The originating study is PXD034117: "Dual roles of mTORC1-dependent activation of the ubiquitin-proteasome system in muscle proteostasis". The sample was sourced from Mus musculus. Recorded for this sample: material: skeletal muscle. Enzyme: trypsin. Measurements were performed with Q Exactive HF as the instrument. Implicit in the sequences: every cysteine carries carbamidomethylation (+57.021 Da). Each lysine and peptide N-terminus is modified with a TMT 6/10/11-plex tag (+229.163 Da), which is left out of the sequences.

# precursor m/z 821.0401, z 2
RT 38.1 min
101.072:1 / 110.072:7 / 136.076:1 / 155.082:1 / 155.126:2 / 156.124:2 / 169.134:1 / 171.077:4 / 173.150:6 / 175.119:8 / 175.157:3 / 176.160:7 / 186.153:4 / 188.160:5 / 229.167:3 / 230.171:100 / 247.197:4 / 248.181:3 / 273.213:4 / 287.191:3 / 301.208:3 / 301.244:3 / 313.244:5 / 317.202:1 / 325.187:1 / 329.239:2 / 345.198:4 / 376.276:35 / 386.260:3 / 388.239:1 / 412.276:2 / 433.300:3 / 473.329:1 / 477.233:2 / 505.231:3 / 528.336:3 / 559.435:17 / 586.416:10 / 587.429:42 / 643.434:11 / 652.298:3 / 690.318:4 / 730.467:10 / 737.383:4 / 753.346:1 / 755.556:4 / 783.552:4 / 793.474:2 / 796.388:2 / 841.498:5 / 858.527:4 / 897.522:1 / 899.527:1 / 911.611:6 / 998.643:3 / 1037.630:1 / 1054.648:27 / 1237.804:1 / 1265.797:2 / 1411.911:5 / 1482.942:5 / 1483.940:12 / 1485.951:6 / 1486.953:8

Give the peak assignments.
101.072 imm(Q), 155.082 int. GP, 230.171 intact tag, 325.187 int. PVQ, 376.276 y1, 528.336 b6^2+, 559.435 a1, 586.416 y3, 587.429 b1, 643.434 y4, 730.467 y5, 755.556 a3, 783.552 b3, 841.498 y6-NH3, 858.527 y6, 911.611 b4, 998.643 b5, 1054.648 y8, 1237.804 a8, 1265.797 b8

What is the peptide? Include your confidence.
KPVQSGPLK
Assignment confidence: 0.99
Also possible: n/a

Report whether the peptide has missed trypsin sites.
Count: 0.